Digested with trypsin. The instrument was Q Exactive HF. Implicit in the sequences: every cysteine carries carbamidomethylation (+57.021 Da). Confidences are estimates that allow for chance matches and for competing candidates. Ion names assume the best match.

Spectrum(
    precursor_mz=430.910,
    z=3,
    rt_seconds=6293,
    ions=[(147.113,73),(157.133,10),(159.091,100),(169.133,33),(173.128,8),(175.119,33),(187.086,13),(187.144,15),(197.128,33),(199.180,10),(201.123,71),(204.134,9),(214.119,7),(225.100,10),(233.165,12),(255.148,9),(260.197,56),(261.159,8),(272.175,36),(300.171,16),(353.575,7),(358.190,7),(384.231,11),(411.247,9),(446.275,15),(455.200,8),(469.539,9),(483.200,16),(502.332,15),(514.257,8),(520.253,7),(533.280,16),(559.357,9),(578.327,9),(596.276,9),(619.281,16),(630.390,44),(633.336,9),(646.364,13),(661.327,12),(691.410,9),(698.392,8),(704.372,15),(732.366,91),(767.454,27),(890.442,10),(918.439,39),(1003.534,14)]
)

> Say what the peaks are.
y1 (147.113) | imm W (159.091) | a2 (201.123) | y2 (260.197) | internal LW-CO (272.175) | internal LW (300.171) | y3 (446.275) | b4 (514.257) | y4 (559.357) | y5 (630.390) | a5 (633.336) | b5 (661.327) | a6 (704.372) | b6 (732.366)

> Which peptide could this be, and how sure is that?
IDREFALWLK
P(correct): 0.99

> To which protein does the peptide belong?
Structural maintenance of chromosomes flexible hinge domain-containing protein 1 (SMCHD1, A6NHR9), residues 555 to 564.

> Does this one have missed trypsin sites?
Cleavage was missed after R3, for a total of 1.

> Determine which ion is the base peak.
The m/z 159.091 peak is imm W, meaning the immonium ion of tryptophan.

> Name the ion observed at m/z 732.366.
That's b6 at m/z 732.366, in other words the first 6 residues (IDREFA), charge 1+.